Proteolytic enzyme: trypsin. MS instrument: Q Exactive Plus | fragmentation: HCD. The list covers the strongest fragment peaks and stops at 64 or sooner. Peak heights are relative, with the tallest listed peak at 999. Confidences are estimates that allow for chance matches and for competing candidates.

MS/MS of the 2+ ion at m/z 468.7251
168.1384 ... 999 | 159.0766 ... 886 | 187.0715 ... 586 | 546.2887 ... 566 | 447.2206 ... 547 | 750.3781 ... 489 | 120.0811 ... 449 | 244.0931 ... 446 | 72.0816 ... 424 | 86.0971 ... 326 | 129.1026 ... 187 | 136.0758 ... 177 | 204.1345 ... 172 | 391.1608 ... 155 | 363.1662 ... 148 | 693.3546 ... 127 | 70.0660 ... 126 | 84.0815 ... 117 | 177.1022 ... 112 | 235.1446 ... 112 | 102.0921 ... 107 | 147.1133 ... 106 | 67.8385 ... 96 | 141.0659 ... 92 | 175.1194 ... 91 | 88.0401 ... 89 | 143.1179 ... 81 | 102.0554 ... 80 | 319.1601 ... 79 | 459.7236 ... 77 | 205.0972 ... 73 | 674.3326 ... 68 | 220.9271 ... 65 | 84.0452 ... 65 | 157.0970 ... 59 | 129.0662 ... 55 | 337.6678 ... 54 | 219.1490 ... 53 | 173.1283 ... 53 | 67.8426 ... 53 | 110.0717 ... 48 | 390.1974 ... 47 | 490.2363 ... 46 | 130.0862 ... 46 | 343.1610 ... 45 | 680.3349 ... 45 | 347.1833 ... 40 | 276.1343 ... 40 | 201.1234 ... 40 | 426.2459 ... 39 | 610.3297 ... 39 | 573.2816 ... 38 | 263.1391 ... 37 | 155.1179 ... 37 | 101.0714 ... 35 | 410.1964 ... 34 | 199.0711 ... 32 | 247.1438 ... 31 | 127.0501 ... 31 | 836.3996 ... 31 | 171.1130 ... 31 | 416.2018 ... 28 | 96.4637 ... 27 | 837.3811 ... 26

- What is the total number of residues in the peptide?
  Residue count: 10.

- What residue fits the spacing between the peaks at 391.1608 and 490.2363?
  The two peaks differ by 99.0755; this matches valine (V), residue mass 99.0684.

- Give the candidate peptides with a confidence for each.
  DAGFVGADGK
Confidence: 99%

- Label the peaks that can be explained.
  147.1133 y1; 204.1345 y2; 319.1601 y3; 390.1974 y4; 447.2206 y5; 546.2887 y6; 693.3546 y7; 347.1833 y7++; 750.3781 y8; 187.0715 b2; 244.0931 b3; 391.1608 b4; 490.2363 b5; 129.1026 y1-H2O; 130.0862 y1-NH3; 88.0401 a1; 159.0766 a2; 363.1662 a4; 459.7236 p-H2O++; 101.0714 internal AG-CO; 129.0662 internal AG; 157.0970 internal VG; 177.1022 internal GF-CO; 205.0972 internal GF; 219.1490 internal FV-CO; 247.1438 internal FV; 276.1343 internal AGF; 343.1610 internal VGAD; 72.0816 immonium V; 84.0815 immonium K-NH3; 120.0811 immonium F

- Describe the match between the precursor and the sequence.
  theoretical_mz=468.7247; error=+0.8 ppm.

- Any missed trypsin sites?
  There are none.

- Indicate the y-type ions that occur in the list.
  y1, y2, y3, y4, y5, y6, y7 and y8.

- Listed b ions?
  b2, b3, b4 and b5.